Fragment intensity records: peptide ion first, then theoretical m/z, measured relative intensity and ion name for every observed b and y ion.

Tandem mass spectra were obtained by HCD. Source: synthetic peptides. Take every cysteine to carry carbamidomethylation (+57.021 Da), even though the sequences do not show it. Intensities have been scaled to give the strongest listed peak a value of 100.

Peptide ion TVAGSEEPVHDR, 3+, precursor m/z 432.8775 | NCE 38
175.12 32 y1
201.12 20 b2
214.11 5 y3++
263.64 1 y4++
272.16 1 b3
290.15 11 y2
312.17 13 y5++
427.20 26 y3
441.21 1 y7++
484.73 1 y8++
513.24 1 y9++
526.27 10 y4
623.33 100 y5
752.37 16 y6
881.41 6 y7
968.44 3 y8
1025.46 4 y9
1096.50 1 y10

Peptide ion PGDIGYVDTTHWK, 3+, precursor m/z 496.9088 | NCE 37
147.11 16 y1
155.08 20 b2
270.11 100 b3
333.19 35 y2
336.68 5 y5++
383.19 16 b4
440.21 48 b5
470.25 25 y3
571.30 17 y4
603.28 26 b6
672.35 23 y5
787.37 48 y6
817.37 3 b8
886.44 13 y7
1049.51 6 y8
1106.53 7 y9

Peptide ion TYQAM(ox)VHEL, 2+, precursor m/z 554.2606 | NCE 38
132.10 4 y1
261.14 4 y2
265.12 21 b2
393.18 6 b3
398.20 100 y3
464.21 2 b4
497.27 20 y4
644.31 12 y5
715.34 30 y6
843.40 11 y7

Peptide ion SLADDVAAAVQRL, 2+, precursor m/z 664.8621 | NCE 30
132.10 1 y1
201.12 52 b2
272.16 13 b3
288.20 8 y2
387.19 9 b4
416.26 15 y3
502.21 13 b5
515.33 22 y4
586.37 38 y5
599.31 1 b12++
601.28 7 b6
657.40 54 y6
672.32 3 b7
728.44 100 y7
743.36 2 b8
814.39 2 b9
827.51 22 y8
942.54 19 y9
1057.56 26 y10
1128.60 33 y11

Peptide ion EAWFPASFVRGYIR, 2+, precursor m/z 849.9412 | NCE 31
175.12 72 y1
201.09 5 b2
288.20 4 y2
387.17 91 b3
508.29 23 y4
534.23 18 b4
583.33 69 y10++
656.86 34 y11++
749.90 34 y12++
785.42 100 y13++
997.56 5 y8
1068.59 3 y9
1165.65 62 y10
1312.72 5 y11
1411.68 5 b12
1524.76 15 b13

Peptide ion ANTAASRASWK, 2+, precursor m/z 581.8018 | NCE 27
147.11 59 y1
186.09 50 b2
287.14 34 b3
333.19 34 y2
358.17 17 b4
420.22 11 y3
429.21 5 b5
438.74 16 y8++
489.26 100 y9++
491.26 5 y4
546.28 50 y10++
647.36 12 y5
672.34 11 b7
734.39 38 y6
743.38 14 b8
805.43 96 y7
830.41 47 b9
876.47 72 y8
977.52 69 y9
1016.49 75 b10

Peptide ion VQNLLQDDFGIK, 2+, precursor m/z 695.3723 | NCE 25
147.11 7 y1
228.13 65 b2
260.20 1 y2
317.22 5 y3
342.18 34 b3
455.26 24 b4
464.29 10 y4
468.25 1 y8++
524.79 1 y9++
568.35 10 b5
579.31 6 y5
581.81 4 y10++
645.84 15 y11++
694.34 20 y6
696.40 3 b6
811.43 1 b7
822.40 49 y7
926.46 1 b8
935.48 72 y8
1048.57 24 y9
1073.53 1 b9
1130.55 1 b10
1162.61 100 y10
1243.63 2 b11
1290.67 1 y11

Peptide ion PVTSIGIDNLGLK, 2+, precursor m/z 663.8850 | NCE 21
147.11 7 y1
197.13 69 b2
260.20 2 y2
298.18 35 b3
317.22 7 y3
385.21 24 b4
430.30 2 y4
471.78 2 y9++
498.29 40 b5
544.35 8 y5
555.31 8 b6
565.82 11 y11++
615.36 3 y12++
659.37 21 y6
668.40 9 b7
772.46 13 y7
783.42 5 b8
829.48 100 y8
897.47 1 b9
942.56 15 y9
1029.59 19 y10
1067.57 1 b11
1130.64 66 y11
1180.66 2 b12
1229.71 4 y12

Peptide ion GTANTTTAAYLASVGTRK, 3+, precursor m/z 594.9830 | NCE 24
147.11 2 y1
159.08 24 b2
230.11 2 b3
324.20 2 y6++
344.16 8 b4
359.71 2 y7++
416.26 1 y8++
445.20 7 b5
461.28 6 y4
497.79 2 y9++
533.31 4 y10++
546.25 2 b6
560.35 1 y5
568.82 11 y11++
619.35 33 y12++
647.38 9 y6
669.87 80 y13++
718.42 9 y7
720.40 75 y14++
777.42 97 y15++
789.37 2 b9
812.94 100 y16++
831.50 4 y8
1065.61 1 y10
1136.64 2 y11

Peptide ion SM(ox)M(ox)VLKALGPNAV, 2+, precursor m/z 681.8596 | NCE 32
118.09 10 y1
189.12 22 y2
235.07 100 b2
303.17 4 y3
382.11 69 b3
397.20 2 b7++
400.22 37 y4
457.24 39 y5
481.18 60 b4
482.25 3 b9++
530.78 6 b10++
570.32 14 y6
587.80 19 b11++
594.26 34 b5
623.32 16 b12++
638.34 1 y12++
641.36 15 y7
722.36 4 b6
769.46 29 y8
793.39 19 b7
882.54 32 y9
906.48 31 b8
963.50 23 b9
981.61 13 y10
1128.64 17 y11
1174.60 4 b11
1245.63 1 b12

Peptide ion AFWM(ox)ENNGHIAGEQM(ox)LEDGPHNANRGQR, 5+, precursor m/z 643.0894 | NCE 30
175.12 7 y1
219.11 24 b2
303.18 5 y2
318.17 3 y8+++
350.52 3 y9+++
351.19 1 y6++
369.52 24 y10+++
405.19 9 b3
407.87 9 y11+++
408.22 7 y7++
450.88 5 y12+++
476.74 3 y8++
488.57 9 y13+++
525.27 15 y9++
537.59 5 y14+++
552.22 8 b9++
552.23 8 b4
553.78 100 y10++
580.27 9 y15+++
611.30 80 y11++
623.29 4 y16+++
642.29 6 y17+++
665.97 8 y18+++
675.82 79 y12++
732.36 54 y13++
768.36 4 y21+++
801.34 6 b14++
805.88 13 y14++
806.38 16 y22+++
844.39 6 y23+++
869.91 4 y15++
874.86 3 b15++
887.40 8 y24+++
936.42 4 y25+++
962.94 9 y17++
998.44 10 y26+++
998.46 10 y18++

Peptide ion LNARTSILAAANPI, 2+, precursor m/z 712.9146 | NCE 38
132.10 2 y1
228.13 2 b2
229.15 100 y2
343.20 5 y3
378.72 2 b7++
414.23 3 y4
435.26 4 b8++
455.27 2 b4
470.78 3 b9++
506.30 2 b10++
556.32 1 b5
599.35 3 y12++
643.35 4 b6
756.44 13 b7
869.51 11 y9
869.52 11 b8
940.56 14 b9
970.56 1 y10
1011.59 12 b10
1082.63 12 b11
1126.66 1 y11
1196.67 31 b12
1197.69 10 y12